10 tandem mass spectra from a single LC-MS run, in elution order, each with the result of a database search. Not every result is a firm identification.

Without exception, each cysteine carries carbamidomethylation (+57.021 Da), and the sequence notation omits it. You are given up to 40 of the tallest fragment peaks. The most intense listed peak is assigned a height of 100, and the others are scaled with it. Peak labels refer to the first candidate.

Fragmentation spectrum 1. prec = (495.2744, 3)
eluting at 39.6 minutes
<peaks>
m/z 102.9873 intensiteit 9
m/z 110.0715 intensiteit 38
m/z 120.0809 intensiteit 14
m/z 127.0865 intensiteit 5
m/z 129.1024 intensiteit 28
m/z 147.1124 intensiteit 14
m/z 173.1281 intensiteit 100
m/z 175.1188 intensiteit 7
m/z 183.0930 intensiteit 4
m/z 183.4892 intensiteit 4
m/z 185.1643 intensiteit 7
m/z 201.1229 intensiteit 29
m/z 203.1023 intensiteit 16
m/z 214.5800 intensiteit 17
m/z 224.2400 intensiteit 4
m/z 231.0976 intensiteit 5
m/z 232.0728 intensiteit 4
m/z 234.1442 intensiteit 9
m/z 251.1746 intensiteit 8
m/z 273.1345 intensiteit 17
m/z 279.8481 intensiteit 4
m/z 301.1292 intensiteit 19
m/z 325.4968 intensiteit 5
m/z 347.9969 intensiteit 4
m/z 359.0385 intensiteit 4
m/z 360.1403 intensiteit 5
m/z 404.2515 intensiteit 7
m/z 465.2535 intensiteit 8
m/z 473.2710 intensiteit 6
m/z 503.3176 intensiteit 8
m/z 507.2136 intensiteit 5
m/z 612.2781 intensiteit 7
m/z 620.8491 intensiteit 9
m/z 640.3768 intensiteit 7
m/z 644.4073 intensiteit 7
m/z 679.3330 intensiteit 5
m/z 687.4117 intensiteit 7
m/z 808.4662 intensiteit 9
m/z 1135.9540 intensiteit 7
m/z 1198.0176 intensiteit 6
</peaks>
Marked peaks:
* 147.1124 = y(1) +K
* 234.1442 = y(2) +S
* 404.2515 = y(4) +AV
* 503.3176 = y(5) +V
* 640.3768 = y(6) +H
* 201.1229 = b(2) +TV
* 129.1024 = y(1)-H2O
* 173.1281 = a(2)
* 203.1023 = internal TE-CO
* 231.0976 = internal TE
* 360.1403 = internal TEE
* 110.0715 = imm(H)
Peptide call: TVTEEK[+42.0106]IHVAVSK as its M+1 isotope (near certain, 99%)
Molecular formula: C65H111N17O22 | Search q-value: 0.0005 | Species: Mus musculus | Measured neutral mass: 1482.801 Da (M+1 peak)

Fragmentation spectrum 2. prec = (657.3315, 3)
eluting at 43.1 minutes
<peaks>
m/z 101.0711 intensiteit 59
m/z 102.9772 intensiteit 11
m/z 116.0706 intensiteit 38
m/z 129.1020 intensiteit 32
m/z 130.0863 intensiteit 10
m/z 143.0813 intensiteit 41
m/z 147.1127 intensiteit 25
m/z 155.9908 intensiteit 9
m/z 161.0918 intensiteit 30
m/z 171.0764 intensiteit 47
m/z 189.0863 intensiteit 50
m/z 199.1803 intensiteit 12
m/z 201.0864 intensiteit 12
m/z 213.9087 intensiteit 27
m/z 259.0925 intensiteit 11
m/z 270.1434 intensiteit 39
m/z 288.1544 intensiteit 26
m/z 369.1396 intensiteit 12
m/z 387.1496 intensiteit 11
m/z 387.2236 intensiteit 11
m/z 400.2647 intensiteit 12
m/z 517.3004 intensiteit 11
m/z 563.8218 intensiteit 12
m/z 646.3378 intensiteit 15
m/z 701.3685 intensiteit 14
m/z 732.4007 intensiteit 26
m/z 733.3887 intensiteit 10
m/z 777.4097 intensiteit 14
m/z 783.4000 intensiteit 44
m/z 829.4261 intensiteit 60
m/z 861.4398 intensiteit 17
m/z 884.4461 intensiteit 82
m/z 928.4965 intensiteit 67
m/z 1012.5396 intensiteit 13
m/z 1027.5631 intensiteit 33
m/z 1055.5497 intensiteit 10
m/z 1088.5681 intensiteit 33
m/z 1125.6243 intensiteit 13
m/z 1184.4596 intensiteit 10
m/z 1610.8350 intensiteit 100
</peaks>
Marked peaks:
* 147.1127 = y(1) +K
* 517.3004 = y(4) +EQL
* 646.3378 = y(5) +E
* 783.4000 = y(6) +H
* 884.4461 = y(7) +T
* 189.0863 = b(2) +ST
* 129.1020 = y(1)-H2O
* 130.0863 = y(1)-NH3
* 171.0764 = b(2)-H2O
* 161.0918 = a(2)
* 369.1396 = internal EEQ-H2O
* 387.1496 = internal EEQ
* 101.0711 = imm(Q)
Peptide call: STQGAEEVLK[+42.0106]THEEQLK as its M+1 isotope (very likely, 85%); something else (long shot, 15%)
Molecular formula: C83H137N23O32 | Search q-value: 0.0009 | Species: Mus musculus | Measured neutral mass: 1968.973 Da (M+1 peak)

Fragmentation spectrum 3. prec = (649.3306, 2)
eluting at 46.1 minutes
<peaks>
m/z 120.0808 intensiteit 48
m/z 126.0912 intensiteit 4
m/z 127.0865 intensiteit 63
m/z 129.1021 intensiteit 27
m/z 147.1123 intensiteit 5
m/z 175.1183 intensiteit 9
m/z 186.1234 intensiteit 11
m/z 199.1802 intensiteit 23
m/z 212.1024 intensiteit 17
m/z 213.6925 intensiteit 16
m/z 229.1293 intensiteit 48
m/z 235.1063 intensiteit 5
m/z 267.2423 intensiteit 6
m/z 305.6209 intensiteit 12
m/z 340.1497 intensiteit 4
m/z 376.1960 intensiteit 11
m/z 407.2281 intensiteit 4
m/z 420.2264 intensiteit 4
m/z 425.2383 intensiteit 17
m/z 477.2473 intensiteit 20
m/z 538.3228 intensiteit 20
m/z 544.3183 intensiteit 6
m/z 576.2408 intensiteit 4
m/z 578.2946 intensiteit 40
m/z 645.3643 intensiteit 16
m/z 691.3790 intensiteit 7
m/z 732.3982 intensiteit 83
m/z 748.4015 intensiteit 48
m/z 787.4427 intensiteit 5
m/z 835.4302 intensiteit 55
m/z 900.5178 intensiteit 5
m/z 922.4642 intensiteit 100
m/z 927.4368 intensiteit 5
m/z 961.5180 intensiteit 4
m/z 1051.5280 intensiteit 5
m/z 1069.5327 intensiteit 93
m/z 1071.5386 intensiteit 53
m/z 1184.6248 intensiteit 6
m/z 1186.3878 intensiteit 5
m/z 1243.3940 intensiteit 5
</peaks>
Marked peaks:
* 147.1123 = y(1) +K
* 420.2264 = y(3) +CI
* 477.2473 = y(4) +G
* 578.2946 = y(5) +T
* 691.3790 = y(6) +I
* 748.4015 = y(7) +G
* 835.4302 = y(8) +S
* 922.4642 = y(9) +S
* 1069.5327 = y(10) +F
* 129.1021 = y(1)-H2O
* 1051.5280 = y(10)-H2O
* 235.1063 = internal FS
* 120.0808 = imm(F)
* 126.0912 = imm(K(ac)-NH3)
Peptide call: GK[+42.0106]FSSGITGCIK as its M+1 isotope (near certain, 99%)
Molecular formula: C56H93N15O18S | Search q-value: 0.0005 | Species: Mus musculus | Measured neutral mass: 1296.647 Da (M+1 peak)

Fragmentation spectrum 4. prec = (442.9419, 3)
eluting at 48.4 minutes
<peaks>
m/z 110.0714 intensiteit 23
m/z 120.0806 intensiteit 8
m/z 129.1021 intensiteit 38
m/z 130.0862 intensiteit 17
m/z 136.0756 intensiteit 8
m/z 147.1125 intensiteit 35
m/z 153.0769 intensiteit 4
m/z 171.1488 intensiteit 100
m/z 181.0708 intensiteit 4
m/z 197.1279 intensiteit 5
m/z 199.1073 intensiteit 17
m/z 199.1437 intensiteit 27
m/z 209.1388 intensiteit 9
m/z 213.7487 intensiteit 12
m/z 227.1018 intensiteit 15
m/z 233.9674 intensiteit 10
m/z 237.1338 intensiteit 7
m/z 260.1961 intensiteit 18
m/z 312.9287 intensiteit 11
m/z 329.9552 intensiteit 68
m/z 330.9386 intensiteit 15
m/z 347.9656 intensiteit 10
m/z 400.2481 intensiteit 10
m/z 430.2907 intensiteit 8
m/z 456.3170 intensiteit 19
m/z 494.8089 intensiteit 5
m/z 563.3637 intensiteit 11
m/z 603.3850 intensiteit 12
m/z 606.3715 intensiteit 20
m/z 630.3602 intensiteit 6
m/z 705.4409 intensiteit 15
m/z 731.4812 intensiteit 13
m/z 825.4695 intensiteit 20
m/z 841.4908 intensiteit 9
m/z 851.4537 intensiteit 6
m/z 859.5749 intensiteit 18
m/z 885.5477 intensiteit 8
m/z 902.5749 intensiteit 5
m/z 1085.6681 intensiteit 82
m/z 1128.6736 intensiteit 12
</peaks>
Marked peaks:
* 147.1125 = y(1) +K
* 260.1961 = y(2) +I
* 456.3170 = y(4) +PV
* 603.3850 = y(5) +F
* 731.4812 = y(6) +K
* 199.1437 = b(2) +VV
* 129.1021 = y(1)-H2O
* 130.0862 = y(1)-NH3
* 171.1488 = a(2)
* 120.0806 = imm(F)
Peptide call: VVPEK[+42.0106]KFPVIK as its M+1 isotope (likely, 70%); [+42.0106]-VVPEKKFPVIK as its M+1 isotope (long shot, 20%)
Species: Mus musculus | Measured neutral mass: 1325.804 Da (M+1 peak)

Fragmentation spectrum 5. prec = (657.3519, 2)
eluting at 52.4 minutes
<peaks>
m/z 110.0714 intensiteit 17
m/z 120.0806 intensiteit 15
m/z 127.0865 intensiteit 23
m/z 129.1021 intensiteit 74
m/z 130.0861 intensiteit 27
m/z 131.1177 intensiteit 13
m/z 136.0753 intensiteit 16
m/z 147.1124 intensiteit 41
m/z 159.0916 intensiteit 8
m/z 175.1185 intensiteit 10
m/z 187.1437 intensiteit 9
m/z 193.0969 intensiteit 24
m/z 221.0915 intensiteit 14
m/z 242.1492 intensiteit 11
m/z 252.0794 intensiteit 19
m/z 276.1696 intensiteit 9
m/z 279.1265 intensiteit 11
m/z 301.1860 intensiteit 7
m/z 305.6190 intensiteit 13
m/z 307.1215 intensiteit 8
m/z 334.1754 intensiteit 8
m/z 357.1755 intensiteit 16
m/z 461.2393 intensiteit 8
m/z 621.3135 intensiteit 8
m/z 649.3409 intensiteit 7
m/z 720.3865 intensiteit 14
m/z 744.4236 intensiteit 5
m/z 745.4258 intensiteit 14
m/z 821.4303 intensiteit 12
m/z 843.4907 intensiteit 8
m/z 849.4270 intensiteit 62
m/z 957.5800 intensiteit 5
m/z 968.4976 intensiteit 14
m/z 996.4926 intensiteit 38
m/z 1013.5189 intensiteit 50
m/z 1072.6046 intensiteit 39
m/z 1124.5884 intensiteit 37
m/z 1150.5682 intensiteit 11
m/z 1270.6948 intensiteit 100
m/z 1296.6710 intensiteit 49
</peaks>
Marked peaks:
* 147.1124 = y(1) +K
* 221.0915 = b(2) +GY
* 334.1754 = b(3) +L
* 621.3135 = b(5) +MR
* 720.3865 = b(6) +V
* 849.4270 = b(7) +E
* 996.4926 = b(8) +F
* 129.1021 = y(1)-H2O
* 130.0861 = y(1)-NH3
* 193.0969 = a(2)
* 821.4303 = a(7)
* 968.4976 = a(8)
* 120.0806 = imm(F)
* 136.0753 = imm(Y)
Peptide call: GYLMRVEFK[+42.0106]K as its M+1 isotope (very likely, 90%)
Molecular formula: C61H97N15O15S | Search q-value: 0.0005 | Measured neutral mass: 1312.689 Da (M+1 peak)

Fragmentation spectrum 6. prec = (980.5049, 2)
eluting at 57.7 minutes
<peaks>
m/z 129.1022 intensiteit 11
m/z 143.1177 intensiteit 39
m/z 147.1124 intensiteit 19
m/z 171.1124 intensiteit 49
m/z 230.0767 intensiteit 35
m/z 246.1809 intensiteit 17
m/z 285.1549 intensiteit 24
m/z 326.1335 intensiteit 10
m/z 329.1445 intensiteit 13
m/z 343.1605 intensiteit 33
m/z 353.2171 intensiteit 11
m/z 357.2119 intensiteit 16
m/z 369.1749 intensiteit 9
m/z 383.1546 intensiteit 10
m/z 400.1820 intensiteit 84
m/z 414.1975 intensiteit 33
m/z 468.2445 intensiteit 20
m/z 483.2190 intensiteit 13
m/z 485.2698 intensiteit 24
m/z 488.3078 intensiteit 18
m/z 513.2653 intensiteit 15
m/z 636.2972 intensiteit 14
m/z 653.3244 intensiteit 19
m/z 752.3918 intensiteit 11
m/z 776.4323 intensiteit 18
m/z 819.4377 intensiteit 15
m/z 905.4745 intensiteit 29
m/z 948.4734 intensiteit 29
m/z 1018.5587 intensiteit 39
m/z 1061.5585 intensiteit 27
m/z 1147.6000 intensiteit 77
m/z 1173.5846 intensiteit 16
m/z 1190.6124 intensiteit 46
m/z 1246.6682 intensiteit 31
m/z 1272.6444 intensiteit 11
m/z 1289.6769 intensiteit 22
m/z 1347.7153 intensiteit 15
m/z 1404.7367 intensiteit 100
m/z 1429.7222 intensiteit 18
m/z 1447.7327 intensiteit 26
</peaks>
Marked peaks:
* 147.1124 = y(1) +K
* 246.1809 = y(2) +V
* 488.3078 = y(4) +LE
* 819.4377 = y(6) +CK[+43.0058]
* 948.4734 = y(7) +E
* 1061.5585 = y(8) +I
* 1190.6124 = y(9) +E
* 1289.6769 = y(10) +V
* 1447.7327 = y(12) +GT
* 171.1124 = b(2) +AV
* 285.1549 = b(3) +N
* 400.1820 = b(4) +D
* 513.2653 = b(5) +L
* 129.1022 = y(1)-H2O
* 357.2119 = y(3)-H2O
* 1173.5846 = y(9)-NH3
* 1272.6444 = y(10)-NH3
* 1429.7222 = y(12)-H2O
* 383.1546 = b(4)-NH3
* 653.3244 = b(7)-H2O
* 752.3918 = b(8)-H2O
* 143.1177 = a(2)
* 485.2698 = a(5)
* 230.0767 = internal ND
* 329.1445 = internal VND
* 343.1605 = internal NDL
Peptide call: AVNDLGTVEIECK[+43.0058]LEVK (very likely, 85%); something else (long shot, 15%)
Molecular formula: C83H142N22O30S | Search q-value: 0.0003 | Species: Mus musculus | Measured neutral mass: 1958.995 Da

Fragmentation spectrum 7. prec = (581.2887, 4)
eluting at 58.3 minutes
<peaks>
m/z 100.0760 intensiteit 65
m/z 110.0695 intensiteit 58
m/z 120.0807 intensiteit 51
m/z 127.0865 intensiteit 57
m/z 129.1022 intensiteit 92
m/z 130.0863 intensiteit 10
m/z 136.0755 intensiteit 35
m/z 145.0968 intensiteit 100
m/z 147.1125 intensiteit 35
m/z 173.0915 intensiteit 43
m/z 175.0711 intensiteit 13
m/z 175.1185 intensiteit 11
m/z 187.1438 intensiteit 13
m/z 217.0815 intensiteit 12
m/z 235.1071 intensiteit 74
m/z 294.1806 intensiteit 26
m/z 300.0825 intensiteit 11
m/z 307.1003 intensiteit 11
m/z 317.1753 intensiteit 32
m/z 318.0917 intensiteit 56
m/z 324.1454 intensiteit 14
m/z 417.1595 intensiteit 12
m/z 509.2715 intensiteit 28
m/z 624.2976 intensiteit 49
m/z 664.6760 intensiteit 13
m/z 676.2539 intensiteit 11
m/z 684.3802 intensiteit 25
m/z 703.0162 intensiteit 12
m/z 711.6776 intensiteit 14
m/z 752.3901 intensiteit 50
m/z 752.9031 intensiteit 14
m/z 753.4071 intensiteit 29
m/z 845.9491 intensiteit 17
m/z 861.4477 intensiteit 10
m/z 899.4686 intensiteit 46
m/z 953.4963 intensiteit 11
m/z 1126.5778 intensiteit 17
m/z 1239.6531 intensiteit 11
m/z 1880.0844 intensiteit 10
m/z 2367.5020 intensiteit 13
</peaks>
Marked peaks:
* 147.1125 = y(1) +K
* 294.1806 = y(2) +F
* 509.2715 = y(4) +TN
* 624.2976 = y(5) +D
* 752.3901 = y(6) +K
* 1126.5778 = y(10)
* 1239.6531 = y(11) +L
* 173.0915 = b(2) +AT
* 129.1022 = y(1)-H2O
* 130.0863 = y(1)-NH3
* 145.0968 = a(2)
* 300.0825 = internal DSD-H2O
* 318.0917 = internal DSD
* 417.1595 = internal DSDV
* 110.0695 = imm(H)
* 120.0807 = imm(F)
Peptide call: ATDSDVWHK[+42.0106]LSSTVKDTNFK as its M+1 isotope (very likely, 85%); [+42.0106]-ATDSDVWHKLSSTVKDTNFK as its M+1 isotope (long shot, 5%)
Molecular formula: C102H157N27O35 | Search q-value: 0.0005 | Species: Mus musculus | Measured neutral mass: 2321.126 Da (M+1 peak)

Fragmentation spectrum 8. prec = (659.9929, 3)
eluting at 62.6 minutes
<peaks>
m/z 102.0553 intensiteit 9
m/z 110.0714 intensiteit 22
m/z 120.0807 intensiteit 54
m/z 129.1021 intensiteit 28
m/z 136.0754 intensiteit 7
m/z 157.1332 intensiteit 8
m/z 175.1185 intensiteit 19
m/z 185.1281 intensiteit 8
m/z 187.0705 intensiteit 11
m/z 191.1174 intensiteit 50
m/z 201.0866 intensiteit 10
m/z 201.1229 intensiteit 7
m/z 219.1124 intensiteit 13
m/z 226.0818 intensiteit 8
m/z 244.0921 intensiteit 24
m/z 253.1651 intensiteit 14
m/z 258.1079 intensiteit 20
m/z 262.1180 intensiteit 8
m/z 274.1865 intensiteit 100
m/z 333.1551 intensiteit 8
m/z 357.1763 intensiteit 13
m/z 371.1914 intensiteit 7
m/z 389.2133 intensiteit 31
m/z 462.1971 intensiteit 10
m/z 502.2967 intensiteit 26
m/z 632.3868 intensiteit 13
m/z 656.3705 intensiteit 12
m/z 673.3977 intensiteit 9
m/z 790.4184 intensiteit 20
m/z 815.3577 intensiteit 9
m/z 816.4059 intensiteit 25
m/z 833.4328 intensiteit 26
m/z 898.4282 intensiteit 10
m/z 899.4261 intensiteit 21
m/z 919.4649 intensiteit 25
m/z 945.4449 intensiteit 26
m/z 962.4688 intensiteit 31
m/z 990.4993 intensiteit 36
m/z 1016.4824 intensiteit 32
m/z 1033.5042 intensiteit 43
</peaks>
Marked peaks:
* 175.1185 = y(1) +R
* 274.1865 = y(2) +V
* 389.2133 = y(3) +D
* 502.2967 = y(4) +L
* 673.3977 = y(5) +K[+43.0058]
* 833.4328 = y(6) +C
* 962.4688 = y(7) +E
* 1033.5042 = y(8) +A
* 219.1124 = b(2) +AF
* 333.1551 = b(3) +N
* 462.1971 = b(4) +E
* 656.3705 = y(5)-NH3
* 816.4059 = y(6)-NH3
* 945.4449 = y(7)-NH3
* 1016.4824 = y(8)-NH3
* 815.3577 = b(8)-NH3
* 191.1174 = a(2)
* 157.1332 = internal AL-CO
* 185.1281 = internal AL
* 187.0705 = internal GE
* 201.0866 = internal EA
* 226.0818 = internal NE-H2O
* 244.0921 = internal NE
* 258.1079 = internal GEA
* 262.1180 = internal FN
* 357.1763 = internal NEL
* 371.1914 = internal LGEA
* 102.0553 = imm(E)
* 120.0807 = imm(F)
Peptide call: AFNELGEALAECK[+43.0058]LDVR (very likely, 90%)
Molecular formula: C84H136N24O29S | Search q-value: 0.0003 | Species: Mus musculus | Measured neutral mass: 1976.957 Da

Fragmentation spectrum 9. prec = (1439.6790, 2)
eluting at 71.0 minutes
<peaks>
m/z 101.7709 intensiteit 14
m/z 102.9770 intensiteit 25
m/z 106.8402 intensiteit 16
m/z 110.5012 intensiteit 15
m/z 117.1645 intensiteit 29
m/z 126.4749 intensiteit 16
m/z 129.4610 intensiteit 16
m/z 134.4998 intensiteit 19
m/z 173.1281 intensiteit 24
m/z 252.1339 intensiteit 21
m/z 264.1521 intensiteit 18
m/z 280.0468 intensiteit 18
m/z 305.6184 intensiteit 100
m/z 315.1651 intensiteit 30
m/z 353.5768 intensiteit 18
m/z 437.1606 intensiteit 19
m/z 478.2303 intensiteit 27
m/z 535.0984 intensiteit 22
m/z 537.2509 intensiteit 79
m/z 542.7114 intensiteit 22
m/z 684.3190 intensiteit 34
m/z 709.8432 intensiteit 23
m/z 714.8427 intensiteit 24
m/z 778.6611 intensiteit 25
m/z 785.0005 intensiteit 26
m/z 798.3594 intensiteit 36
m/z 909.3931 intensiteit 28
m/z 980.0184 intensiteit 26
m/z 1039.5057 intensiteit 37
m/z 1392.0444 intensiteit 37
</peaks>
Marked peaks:
* 537.2509 = y(5)
* 684.3190 = y(6) +F
* 798.3594 = y(7) +N
* 1039.5057 = y(9) +LQ
* 315.1651 = b(3) +SIN
* 478.2303 = b(4) +Y
* 909.3931 = y(8)-NH3
* 173.1281 = a(2)
Peptide call: SINYCETPK[+42.0106]FQLDTVLQNFSSDTK as its M+1 isotope (very likely, 90%)
Molecular formula: C126H193N31O44S | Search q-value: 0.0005 | Species: Mus musculus | Measured neutral mass: 2877.343 Da (M+1 peak)

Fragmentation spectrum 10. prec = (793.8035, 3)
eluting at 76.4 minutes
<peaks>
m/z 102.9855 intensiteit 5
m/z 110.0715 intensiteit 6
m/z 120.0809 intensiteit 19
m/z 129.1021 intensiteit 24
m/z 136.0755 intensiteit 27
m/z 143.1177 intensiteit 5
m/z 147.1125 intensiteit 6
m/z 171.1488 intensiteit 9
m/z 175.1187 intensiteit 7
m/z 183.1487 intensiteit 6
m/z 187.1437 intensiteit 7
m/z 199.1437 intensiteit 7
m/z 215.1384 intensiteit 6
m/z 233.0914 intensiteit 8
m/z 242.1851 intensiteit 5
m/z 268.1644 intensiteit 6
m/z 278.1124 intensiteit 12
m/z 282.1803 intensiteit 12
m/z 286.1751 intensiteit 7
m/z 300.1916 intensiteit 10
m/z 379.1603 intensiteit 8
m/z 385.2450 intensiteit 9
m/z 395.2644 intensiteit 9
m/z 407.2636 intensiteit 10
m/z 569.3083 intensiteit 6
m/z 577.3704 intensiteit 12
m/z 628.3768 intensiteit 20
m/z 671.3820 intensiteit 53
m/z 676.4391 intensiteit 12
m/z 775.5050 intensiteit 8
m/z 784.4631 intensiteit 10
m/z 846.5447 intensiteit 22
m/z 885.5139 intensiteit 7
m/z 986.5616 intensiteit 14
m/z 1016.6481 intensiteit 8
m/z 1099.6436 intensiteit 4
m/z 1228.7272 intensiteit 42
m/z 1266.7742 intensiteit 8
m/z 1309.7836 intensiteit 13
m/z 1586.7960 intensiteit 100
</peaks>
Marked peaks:
* 175.1187 = y(1) +R
* 671.3820 = y(5)
* 784.4631 = y(6) +L
* 885.5139 = y(7) +T
* 986.5616 = y(8) +T
* 1099.6436 = y(9) +L
* 1309.7836 = y(11) +PL
* 199.1437 = b(2) +VV
* 300.1916 = b(3) +T
* 282.1803 = b(3)-H2O
* 395.2644 = b(4)-H2O
* 171.1488 = a(2)
* 268.1644 = internal PGL
* 286.1751 = internal TIA
* 385.2450 = internal VTIA
* 120.0809 = imm(F)
Peptide call: VVTIAPGLFATPLLTTLPEK[+43.0058]VR (toss-up, 40%); something else (toss-up, 60%)
Measured neutral mass: 2378.389 Da

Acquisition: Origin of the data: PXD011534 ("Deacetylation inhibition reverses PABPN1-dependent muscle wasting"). Taxonomy: Mus musculus. The study asks how reduced PABPN1 levels cause muscle wasting by comparing proteome and acetylome of mouse muscles expressing shRNA against PABPN1 with control muscles. Acetylated peptides were enriched with anti-acetyl-lysine beads and analysed alongside total proteomes. Sample conditions: genotype: PABPN1 knockdown (shRNA); extract: acetyl-lysine peptide enrichment. enzyme=trypsin. Recorded on Q Exactive.